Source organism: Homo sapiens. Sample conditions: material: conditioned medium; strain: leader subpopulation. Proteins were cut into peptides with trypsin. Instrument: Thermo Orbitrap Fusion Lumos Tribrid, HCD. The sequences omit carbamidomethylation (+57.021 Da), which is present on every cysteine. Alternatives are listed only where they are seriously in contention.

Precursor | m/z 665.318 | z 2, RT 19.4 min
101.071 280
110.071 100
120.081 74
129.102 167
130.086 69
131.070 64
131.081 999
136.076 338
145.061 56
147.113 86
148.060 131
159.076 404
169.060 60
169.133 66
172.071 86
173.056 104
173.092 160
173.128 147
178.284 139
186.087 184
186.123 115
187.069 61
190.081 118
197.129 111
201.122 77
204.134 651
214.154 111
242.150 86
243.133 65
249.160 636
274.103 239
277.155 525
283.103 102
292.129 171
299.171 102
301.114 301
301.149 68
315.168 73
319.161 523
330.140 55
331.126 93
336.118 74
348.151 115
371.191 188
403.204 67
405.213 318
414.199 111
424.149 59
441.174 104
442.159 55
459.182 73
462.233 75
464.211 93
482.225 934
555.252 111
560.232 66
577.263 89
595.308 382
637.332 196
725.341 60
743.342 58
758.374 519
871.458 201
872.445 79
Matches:
  SADGQIYIYDGK, 99%
Formula: C59H88N14O21
Theoretical neutral mass: 1328.6248 Da
Intensity explained: 76%
Bonds covered: 10 of 11
From protein: WD repeat-containing protein 1 (WDR1, O75083)
Precursor neutral mass: 1328.621 Da
Order taken from the database: S1-A2
Ion assignments: immonium Q at 101.071 | y1-H2O+ at 129.102 | y1-NH3+ at 130.086 | a2+ at 131.081 | immonium Y at 136.076 | int. DG-CO at 145.061 | y1+ at 147.113 | b2+ at 159.076 | int. DG at 173.056 | int. GQ at 186.087 | y2-H2O+ at 186.123 | int. AD at 187.069 | y2+ at 204.134 | int. QI-CO at 214.154 | int. QI at 242.150 | int. IY-CO at 249.160 | b3+ at 274.103 | int. IY at 277.155 | int. GQI at 299.171 | int. DGQ at 301.114 | y3-H2O+ at 301.149 | y3+ at 319.161 | b4+ at 331.126 | int. YDG at 336.118 | int. QIY at 405.213 | int. DGQI at 414.199 | b5-H2O+ at 441.174 | b5-NH3+ at 442.159 | b5+ at 459.182 | int. GQIY at 462.233 | y4-H2O+ at 464.211 | y4+ at 482.225 | y5+ at 595.308 | y6+ at 758.374 | y7+ at 871.458